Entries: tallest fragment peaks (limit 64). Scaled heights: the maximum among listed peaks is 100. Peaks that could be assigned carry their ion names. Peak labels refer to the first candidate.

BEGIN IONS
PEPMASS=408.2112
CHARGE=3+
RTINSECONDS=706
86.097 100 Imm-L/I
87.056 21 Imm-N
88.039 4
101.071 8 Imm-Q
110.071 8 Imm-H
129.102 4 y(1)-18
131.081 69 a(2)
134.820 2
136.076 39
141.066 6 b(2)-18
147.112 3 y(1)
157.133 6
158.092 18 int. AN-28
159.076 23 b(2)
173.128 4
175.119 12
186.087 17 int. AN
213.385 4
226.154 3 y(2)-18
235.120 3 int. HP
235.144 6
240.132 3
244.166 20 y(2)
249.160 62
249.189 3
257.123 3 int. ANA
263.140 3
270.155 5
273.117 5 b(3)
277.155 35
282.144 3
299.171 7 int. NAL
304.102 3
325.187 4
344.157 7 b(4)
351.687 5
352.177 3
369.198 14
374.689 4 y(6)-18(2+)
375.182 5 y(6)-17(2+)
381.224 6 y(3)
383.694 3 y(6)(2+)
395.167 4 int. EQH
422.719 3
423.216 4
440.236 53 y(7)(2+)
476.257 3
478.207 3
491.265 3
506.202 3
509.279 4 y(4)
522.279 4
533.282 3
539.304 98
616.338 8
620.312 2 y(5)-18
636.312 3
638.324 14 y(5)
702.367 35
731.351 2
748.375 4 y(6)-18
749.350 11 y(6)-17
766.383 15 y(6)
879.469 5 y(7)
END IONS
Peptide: SANALQEQHPK
Confidence: 99%
Alternative assignments: nothing close
Modified residues: none; Elemental formula: C51H83N17O18; Calculated monoisotopic mass: 1221.6102 Da; Error: +1.3 ppm; Intensity explained: 54%; Bond coverage: 9 of 10; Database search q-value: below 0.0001; Residues the ladder does not order: S1-A2

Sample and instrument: The sample under study is from Maribacter sp. MAR_2009_72. The sample: strain: MAR_2009_72 (DSM 29384); material: cells; medium: HaHa_100V with 0.3 g/L casamino acids; treatment: galactose; dose: 2 g/L; time: harvest at OD600 0.25. Enzyme: trypsin. Data were collected with HCD fragmentation on Q Exactive HF.